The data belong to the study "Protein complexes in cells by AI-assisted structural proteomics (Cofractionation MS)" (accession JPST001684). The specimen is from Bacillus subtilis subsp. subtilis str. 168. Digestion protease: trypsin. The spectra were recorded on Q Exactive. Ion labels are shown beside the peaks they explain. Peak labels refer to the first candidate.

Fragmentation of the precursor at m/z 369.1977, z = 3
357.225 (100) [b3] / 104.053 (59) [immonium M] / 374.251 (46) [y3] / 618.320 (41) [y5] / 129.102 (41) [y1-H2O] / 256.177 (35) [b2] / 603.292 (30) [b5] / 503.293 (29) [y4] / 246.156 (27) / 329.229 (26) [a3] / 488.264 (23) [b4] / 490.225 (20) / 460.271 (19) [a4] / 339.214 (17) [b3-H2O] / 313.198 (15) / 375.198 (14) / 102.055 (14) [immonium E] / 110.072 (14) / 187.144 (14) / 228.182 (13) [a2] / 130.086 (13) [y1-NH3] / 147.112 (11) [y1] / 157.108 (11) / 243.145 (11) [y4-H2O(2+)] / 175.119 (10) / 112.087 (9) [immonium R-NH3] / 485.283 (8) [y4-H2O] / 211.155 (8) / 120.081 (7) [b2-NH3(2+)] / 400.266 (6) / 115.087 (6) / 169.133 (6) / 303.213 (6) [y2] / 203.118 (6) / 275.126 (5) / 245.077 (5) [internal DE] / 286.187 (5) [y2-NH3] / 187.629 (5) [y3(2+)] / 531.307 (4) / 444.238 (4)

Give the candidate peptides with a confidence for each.
RVTMDEARK (very high)